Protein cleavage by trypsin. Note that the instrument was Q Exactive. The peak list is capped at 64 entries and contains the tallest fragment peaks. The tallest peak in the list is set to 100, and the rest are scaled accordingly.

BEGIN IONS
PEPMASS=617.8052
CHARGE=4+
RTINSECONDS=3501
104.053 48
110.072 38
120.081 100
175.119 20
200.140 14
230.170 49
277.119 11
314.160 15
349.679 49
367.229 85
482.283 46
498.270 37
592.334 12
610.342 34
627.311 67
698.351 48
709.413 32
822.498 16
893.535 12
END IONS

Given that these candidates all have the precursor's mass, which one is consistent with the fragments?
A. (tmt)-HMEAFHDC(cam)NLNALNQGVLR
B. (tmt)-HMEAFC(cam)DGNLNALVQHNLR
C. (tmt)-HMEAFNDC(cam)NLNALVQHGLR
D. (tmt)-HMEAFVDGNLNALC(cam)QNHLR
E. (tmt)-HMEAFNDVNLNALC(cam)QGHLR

Best fit: C
Matching the b and y ions to the spectrum gives 7 for A, 7 for B, 12 for C, 7 for D and 9 for E.

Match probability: 99%
Interpreted peaks:
m/z 104.053: imm M
m/z 110.072: imm H
m/z 120.081: imm F
m/z 175.119: y1
m/z 230.170: cleaved tag
m/z 314.160: b3(2+)
m/z 349.679: b4(2+)
m/z 367.229: b1
m/z 482.283: y4
m/z 498.270: b2
m/z 610.342: y5
m/z 627.311: b3
m/z 698.351: b4
m/z 709.413: y6
m/z 822.498: y7
m/z 893.535: y8